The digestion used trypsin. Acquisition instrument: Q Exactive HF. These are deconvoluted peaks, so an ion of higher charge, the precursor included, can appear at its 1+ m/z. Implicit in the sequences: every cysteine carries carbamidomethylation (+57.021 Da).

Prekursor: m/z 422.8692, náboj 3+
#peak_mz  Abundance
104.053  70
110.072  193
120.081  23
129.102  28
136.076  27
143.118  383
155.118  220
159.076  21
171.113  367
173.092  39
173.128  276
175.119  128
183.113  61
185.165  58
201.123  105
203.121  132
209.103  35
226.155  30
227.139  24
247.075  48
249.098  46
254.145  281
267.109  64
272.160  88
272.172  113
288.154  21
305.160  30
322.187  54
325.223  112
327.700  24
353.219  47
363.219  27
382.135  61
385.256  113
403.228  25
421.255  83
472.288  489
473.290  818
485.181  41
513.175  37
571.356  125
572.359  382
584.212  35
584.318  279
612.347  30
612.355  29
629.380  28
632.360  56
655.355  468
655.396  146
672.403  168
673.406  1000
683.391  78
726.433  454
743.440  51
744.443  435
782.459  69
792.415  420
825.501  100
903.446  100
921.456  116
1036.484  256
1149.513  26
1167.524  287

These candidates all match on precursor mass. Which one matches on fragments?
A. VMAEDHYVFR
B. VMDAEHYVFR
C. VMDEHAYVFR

C

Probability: 0.99
Ion assignments:
104.053,immonium M
110.072,immonium H
120.081,immonium F
136.076,immonium Y
175.119,y1
203.121,a2
305.160,y2-NH3
322.187,y2
382.135,int. DEH
421.255,y3
513.175,int. MDEH
584.318,y4
655.355,y5
792.415,y6
903.446,y7-H2O
921.456,y7
1036.484,y8
1149.513,y9-H2O
1167.524,y9